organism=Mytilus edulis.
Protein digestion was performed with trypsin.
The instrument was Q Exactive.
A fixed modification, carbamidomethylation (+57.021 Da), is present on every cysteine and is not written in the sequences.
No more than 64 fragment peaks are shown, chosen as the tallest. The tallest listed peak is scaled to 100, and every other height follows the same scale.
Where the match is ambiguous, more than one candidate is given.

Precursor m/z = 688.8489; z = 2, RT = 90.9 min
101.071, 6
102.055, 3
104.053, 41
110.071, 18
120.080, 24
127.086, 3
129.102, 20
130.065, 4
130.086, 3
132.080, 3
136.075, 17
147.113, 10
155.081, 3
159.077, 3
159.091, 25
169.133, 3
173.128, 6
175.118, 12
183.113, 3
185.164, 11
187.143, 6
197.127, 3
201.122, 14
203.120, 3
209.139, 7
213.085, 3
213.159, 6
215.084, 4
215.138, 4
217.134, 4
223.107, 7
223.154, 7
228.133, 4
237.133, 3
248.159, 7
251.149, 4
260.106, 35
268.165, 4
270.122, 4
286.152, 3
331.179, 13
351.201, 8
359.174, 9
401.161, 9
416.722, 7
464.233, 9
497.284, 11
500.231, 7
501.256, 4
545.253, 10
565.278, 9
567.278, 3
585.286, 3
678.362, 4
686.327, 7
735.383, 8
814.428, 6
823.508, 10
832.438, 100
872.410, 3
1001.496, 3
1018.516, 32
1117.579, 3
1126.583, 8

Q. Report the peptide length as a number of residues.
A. It has 13 residues.

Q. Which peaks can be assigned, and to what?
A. {"y8": 832.438, "immonium M": 104.053, "b3": 260.106, "y9": 1018.516, "immonium W": 159.091, "y1-H2O": 129.102, "a4": 331.179, "b5": 545.253, "y1": 147.113, "b4": 359.174, "y5": 565.278, "y4": 464.233, "y7": 735.383, "y8++": 416.722, "y2": 248.159, "y8-H2O": 814.428, "a2": 101.071, "internal-LT-CO": 187.143, "y6": 678.362, "internal-LT": 215.138, "internal-PGL": 268.165, "y1-NH3": 130.086, "internal-PGLTSE": 585.286, "internal-PG": 155.081, "internal-PG-CO": 127.086, "internal-VW": 286.152, "immonium E": 102.055, "internal-LT-H2O": 197.127, "y9-NH3": 1001.496, "y10": 1117.579}

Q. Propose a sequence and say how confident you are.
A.
1. AGMVWPGLTSETK	99%

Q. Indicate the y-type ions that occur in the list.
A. y1, y2, y4, y5, y6, y7, y8, y9 and y10.

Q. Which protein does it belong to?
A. Small ribosomal subunit protein uS5m (MEDL_46201, A0A8S3TQ55), residues 91 to 103 (other genes whose proteins hold it: 1).

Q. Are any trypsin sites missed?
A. Missed sites: 0.